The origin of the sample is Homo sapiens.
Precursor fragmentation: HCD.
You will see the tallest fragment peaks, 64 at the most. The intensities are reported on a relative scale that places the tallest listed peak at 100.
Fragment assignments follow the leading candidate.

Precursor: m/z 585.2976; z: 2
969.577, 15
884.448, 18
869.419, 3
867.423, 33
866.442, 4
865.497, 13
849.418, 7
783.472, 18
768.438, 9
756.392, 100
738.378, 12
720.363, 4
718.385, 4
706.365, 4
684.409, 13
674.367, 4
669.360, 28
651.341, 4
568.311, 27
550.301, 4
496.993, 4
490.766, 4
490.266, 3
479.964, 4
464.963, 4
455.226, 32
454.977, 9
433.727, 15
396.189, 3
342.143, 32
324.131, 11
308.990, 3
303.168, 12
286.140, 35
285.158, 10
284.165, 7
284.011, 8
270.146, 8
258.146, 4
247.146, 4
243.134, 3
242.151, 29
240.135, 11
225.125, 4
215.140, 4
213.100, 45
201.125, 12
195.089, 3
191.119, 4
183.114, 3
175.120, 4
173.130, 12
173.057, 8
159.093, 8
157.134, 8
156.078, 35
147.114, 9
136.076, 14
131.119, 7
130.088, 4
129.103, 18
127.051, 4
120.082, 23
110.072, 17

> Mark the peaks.
156.078 (y(1)) | 213.100 (y(2)) | 342.143 (y(3)) | 455.226 (y(4)) | 568.311 (y(5)) | 669.360 (y(6)) | 756.392 (y(7)) | 884.448 (y(8)) | 173.057 (b(2)) | 286.140 (b(3)) | 195.089 (y(2)-H2O) | 324.131 (y(3)-H2O) | 550.301 (y(5)-H2O) | 738.378 (y(7)-H2O) | 866.442 (y(8)-H2O) | 867.423 (y(8)-NH3) | 433.727 (y(8)-H2O 2+) | 490.266 (y(9)-H2O 2+) | 396.189 (b(4)-H2O) | 258.146 (a(3)) | 215.140 (int(TL)) | 225.125 (int(LE-H2O)) | 242.151 (int(LQ)) | 243.134 (int(LE)) | 110.072 (imm. H)

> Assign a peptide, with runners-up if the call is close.
GDLQSTLLEGH, high

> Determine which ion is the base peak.
At m/z 756.392 the ion is y(7), which denotes the last 7 residues (STLLEGH), charge 1+.